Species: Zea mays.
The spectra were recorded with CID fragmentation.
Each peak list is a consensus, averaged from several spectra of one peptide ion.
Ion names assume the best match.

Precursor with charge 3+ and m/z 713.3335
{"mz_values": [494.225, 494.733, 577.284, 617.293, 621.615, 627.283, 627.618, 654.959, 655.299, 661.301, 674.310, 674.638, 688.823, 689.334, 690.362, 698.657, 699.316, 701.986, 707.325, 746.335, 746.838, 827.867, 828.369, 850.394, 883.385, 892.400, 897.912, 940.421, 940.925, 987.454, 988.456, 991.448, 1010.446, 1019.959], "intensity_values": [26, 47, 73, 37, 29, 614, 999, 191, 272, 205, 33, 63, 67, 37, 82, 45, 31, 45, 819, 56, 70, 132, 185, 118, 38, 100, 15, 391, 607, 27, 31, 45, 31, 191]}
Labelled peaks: 577.284 y5, 690.362 y6 +L, 850.394 y7 +C[+57.0215], 987.454 y8 +H, 494.225 y8 2+, 688.823 y11 2+ +FIE, 746.335 y12 2+ +D, 827.867 y13 2+ +Y, 892.400 y14 2+ +Q[+0.9840], 940.925 y15 2+ +P, 627.618 y15 3+, 991.448 y16 2+ +T, 661.301 y16 3+, 1019.959 y17 2+ +G, 883.385 y14-H2O 2+, 707.325 p-H2O 3+, 689.334 y11 2+ isotope, 746.838 y12 2+ isotope, 828.369 y13 2+ isotope, 988.456 y8 isotope
Top candidate: VGTPQ[+0.9840]YDFIEHC[+57.0215]LSTVDR 0.99
Modifications: deamidation on Q5 and carbamidomethylation on C12; Chemical formula: C93H140N24O32S; Theoretical neutral mass: 2136.9786 Da; Share of listed intensity explained: 68%; Backbone bonds with an ion: 11 of 17; Stretches of unproven order: F8-E10, S14-R18